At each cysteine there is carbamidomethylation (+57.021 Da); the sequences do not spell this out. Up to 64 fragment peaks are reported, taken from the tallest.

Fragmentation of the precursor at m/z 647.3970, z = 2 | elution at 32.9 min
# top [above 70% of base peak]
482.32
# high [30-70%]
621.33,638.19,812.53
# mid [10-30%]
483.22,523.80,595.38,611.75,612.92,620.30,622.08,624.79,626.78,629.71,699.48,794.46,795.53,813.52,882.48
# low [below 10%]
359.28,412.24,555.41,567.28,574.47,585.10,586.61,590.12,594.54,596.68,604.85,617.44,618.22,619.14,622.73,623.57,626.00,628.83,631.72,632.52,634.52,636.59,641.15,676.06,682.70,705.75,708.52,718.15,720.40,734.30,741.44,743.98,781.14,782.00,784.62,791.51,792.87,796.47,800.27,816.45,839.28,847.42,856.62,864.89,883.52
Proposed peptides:
* INAISSIIPPLR, probability 0.90
Modified residues: none
Elemental formula: C59H104N16O16
Precursor error: -1.7 ppm
Cleavages seen: 5 of 11
Order taken from the database: I1-I4, P9-R12
Fragment assignments:
412.24: b4
482.32: y4
483.22: y4 M+1
595.38: y5
638.19: parent-H2O^2
699.48: b7
708.52: y6
794.46: b8-H2O
795.53: y7
796.47: y7 M+1
812.53: b8
813.52: b8 M+1
882.48: y8
883.52: y8 M+1

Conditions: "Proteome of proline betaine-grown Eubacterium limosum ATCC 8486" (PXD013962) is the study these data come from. The biological material was derived from Eubacterium limosum. Recorded for this sample: strain: ATCC 8486; material: cells; medium: defined medium with 50 mM proline betaine; treatment: growth substrate proline betaine. The peptides result from digestion with trypsin. The experiment used Orbitrap Fusion as its mass spectrometer. Fragment tolerance: 0.5 m/z.